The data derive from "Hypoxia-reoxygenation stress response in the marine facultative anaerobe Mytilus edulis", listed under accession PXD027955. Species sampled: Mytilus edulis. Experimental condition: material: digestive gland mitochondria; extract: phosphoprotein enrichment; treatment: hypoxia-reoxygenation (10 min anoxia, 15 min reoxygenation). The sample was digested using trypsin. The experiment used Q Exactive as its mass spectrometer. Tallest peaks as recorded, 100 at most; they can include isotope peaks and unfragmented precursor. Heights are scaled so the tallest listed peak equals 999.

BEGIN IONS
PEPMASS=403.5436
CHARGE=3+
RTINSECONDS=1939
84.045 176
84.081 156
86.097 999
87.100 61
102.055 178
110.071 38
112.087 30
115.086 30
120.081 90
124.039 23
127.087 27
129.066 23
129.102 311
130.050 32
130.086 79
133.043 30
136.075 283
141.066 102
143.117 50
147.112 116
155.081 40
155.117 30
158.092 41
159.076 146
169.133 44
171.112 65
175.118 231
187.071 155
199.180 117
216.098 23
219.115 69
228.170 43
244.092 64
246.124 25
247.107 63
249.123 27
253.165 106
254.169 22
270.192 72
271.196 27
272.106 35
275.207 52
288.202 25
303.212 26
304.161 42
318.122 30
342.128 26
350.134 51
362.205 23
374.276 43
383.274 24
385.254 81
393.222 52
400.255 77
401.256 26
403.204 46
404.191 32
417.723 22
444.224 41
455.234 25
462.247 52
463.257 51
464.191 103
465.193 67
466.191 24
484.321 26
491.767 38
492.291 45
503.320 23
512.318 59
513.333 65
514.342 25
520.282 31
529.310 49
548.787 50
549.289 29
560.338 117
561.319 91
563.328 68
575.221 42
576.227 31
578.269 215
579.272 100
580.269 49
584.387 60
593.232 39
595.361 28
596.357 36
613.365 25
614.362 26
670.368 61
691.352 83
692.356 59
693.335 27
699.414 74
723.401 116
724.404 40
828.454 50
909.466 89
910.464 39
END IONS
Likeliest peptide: LGEGEYGEVKK
Probability correct: 0.99
Mods: none | Theoretical neutral mass: 1207.6085 Da | Mass error: +0.4 ppm | Backbone bonds with an ion: 8 of 10 | Residues whose order the peaks leave open: L1-G2, G4-E5
Fragment ions: 147.112: y(1); 275.207: y(2); 374.276: y(3); 503.320: y(4); 560.338: y(5); 723.401: y(6); 362.205: y(6)²⁺; 909.466: y(8); 455.234: y(8)²⁺; 171.112: b(2); 129.102: y(1)-H2O; 130.086: y(1)-NH3; 417.723: y(7)-H2O²⁺; 143.117: a(2); 244.092: int. GEG; 350.134: int. GEY; 84.045: imm. E-H2O; 84.081: imm. K-NH3; 86.097: imm. L/I; 102.055: imm. E; 136.075: imm. Y; 87.100: imm. L/I+i; 724.404: y(6)+i; 910.464: y(8)+i